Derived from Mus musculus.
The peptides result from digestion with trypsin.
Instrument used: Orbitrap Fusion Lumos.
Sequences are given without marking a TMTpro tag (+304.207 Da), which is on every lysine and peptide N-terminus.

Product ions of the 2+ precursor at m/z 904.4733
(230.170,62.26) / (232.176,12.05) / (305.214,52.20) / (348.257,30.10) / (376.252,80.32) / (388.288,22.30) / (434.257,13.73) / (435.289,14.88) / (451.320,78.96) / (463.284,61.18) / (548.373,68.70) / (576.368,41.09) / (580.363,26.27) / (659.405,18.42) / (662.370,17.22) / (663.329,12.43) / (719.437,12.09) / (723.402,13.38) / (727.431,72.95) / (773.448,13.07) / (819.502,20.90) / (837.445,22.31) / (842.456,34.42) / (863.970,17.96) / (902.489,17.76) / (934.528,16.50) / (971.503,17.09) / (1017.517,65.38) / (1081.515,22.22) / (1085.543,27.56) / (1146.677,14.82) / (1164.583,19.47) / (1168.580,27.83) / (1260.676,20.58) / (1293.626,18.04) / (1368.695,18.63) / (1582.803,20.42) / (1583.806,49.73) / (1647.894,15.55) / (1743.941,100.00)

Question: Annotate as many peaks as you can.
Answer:
y1 451.32
y2 580.36
y3 727.43
y4 842.46
y5 971.50
y6 1085.54
b1 376.25
b2 463.28
b3 576.37
b4 723.40
b5 837.45
b7 1081.52
y7-64 1168.58
y9-64 1368.70
b4-64 659.41
b5-64 773.45
b6-64 902.49
b7-64 1017.52
b8-64 1164.58
b9-64 1293.63
a1 348.26
a2 435.29
a3 548.37
whole tag 305.21

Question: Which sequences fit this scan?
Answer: ASLM[+15.9949]NEDFEK
Estimated confidence: 0.99

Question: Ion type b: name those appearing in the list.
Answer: b1, b2, b3, b4, b5 and b7.

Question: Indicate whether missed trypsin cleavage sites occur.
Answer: None.